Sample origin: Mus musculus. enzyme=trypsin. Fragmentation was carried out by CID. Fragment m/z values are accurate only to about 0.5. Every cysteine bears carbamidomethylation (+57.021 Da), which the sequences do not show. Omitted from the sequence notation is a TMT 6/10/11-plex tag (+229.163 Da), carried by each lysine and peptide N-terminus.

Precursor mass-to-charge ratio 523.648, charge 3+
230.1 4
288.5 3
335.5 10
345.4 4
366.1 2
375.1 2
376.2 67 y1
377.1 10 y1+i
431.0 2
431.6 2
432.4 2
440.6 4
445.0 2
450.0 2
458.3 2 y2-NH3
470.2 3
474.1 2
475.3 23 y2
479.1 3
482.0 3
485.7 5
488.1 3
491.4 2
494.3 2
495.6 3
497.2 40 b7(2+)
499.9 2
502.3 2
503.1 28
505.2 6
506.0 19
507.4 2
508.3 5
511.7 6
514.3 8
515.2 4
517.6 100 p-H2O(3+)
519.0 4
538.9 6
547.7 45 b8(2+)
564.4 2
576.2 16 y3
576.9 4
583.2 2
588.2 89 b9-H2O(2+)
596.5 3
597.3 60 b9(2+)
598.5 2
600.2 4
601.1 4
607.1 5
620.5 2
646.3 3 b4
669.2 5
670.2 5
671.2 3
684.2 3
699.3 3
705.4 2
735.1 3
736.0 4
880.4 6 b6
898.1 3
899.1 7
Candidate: SISESFLTVK (99%)
Mods: only the fixed ones
Theoretical neutral mass: 1567.9227 Da
Explained intensity: 67%
Cleavages seen: 5 of 9
Species: Mus musculus